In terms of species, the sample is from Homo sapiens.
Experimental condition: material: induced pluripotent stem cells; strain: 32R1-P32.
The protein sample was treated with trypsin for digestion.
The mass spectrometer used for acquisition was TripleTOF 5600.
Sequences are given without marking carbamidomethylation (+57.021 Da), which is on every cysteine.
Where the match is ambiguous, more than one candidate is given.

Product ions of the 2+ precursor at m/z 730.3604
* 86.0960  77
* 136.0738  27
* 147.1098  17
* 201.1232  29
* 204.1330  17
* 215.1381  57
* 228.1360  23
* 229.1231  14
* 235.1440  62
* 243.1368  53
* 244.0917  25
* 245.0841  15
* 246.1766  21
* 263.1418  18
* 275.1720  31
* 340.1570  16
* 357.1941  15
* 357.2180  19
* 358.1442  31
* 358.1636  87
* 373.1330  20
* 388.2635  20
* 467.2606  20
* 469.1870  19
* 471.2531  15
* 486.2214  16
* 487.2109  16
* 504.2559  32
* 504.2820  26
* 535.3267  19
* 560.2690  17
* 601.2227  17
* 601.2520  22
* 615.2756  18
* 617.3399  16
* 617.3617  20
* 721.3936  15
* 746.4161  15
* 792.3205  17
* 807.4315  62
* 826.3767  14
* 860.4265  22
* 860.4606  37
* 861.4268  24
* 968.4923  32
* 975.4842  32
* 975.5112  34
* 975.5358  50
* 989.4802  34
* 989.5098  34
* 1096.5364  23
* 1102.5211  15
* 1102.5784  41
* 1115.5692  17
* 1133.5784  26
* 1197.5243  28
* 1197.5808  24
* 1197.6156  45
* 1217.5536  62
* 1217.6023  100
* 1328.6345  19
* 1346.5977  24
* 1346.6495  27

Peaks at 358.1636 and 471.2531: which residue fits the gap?
Between the peaks lies a gap of 113.0895, matching leucine or isoleucine (L/I), for which the residue mass is 113.0841.

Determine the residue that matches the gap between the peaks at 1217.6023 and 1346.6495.
The step is 129.0472; glutamate (E) has residue mass 129.0426 and matches it.

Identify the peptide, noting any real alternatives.
IEDLENEIEEVK
Estimated confidence: 0.99
Next best: none found

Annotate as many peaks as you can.
- y2, 246.1766
- y5, 617.3399
- y7, 860.4265
- y8, 989.4802
- y9, 1102.5784
- y10, 1217.6023
- y11, 1346.6495
- b2, 243.1368
- b3, 358.1636
- b4, 471.2531
- y3-H2O, 357.2180
- y11-H2O, 1328.6345
- b3-H2O, 340.1570
- b10-NH3, 1197.5243
- a2, 215.1381
- internal LENE, 486.2214
- internal EDLE, 487.2109
- L/I immonium, 86.0960
- y7 M+1, 861.4268

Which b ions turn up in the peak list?
b2, b3 and b4.

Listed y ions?
y2, y5, y7, y8, y9, y10 and y11.

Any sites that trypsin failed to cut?
No missed cleavages.

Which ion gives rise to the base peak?
The ion y10 gives the peak at m/z 1217.6023; it corresponds to the last 10 residues (DLENEIEEVK), charge 1+.